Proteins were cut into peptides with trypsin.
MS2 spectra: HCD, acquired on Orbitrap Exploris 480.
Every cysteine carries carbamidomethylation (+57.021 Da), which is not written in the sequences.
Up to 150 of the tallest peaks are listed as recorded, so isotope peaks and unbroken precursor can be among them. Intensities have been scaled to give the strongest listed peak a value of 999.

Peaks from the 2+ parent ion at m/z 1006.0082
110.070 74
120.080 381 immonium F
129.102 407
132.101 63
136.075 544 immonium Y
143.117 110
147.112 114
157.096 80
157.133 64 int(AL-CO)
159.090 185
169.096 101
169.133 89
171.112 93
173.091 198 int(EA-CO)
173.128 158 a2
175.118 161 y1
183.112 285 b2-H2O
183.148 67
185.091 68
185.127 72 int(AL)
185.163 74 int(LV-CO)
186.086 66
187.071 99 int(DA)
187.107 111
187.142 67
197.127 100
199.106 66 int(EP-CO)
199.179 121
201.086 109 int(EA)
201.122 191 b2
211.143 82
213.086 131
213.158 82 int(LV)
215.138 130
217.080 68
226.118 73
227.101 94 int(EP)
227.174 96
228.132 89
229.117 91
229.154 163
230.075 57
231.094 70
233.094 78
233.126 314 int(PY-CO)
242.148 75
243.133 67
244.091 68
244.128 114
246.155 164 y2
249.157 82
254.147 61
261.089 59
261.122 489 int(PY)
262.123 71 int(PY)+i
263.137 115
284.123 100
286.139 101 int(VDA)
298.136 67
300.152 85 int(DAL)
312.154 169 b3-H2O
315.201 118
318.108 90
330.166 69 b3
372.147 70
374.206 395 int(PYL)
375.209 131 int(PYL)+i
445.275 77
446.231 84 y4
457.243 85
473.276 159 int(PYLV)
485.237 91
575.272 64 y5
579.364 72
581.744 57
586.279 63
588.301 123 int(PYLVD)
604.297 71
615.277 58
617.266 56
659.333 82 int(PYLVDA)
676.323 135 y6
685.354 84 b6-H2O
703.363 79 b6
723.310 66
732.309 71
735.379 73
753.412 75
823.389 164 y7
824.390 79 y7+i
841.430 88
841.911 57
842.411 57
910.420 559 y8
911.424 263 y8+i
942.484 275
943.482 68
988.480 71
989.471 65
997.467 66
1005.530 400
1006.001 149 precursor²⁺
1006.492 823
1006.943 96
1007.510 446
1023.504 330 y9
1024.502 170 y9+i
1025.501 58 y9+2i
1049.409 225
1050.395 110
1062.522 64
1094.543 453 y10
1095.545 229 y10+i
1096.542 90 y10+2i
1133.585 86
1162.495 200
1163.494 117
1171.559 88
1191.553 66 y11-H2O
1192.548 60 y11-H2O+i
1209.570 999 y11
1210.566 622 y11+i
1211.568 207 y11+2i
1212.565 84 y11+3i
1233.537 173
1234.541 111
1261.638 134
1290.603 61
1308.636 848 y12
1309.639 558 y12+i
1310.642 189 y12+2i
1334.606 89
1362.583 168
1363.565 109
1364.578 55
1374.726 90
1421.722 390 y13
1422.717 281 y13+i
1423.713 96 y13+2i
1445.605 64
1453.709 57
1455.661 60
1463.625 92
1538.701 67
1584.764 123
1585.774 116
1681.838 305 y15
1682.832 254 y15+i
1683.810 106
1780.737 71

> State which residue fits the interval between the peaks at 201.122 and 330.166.
It works out to 129.044, which fits glutamate (E) (residue mass 129.043).

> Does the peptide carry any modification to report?
No modifications to list.

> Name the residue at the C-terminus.
Residue: arginine (R).

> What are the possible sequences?
VTEPYLVDALSFTEAEAR
Probability correct: 0.99

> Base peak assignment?
m/z 1209.570 is due to y11, that is, the last 11 residues (DALSFTEAEAR), charge 1+.

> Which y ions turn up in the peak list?
y1, y2, y4, y5, y6, y7, y8, y9, y10, y11, y12, y13 and y15.

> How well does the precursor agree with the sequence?
Theoretical m/z 1006.0046; mass error +3.6 ppm.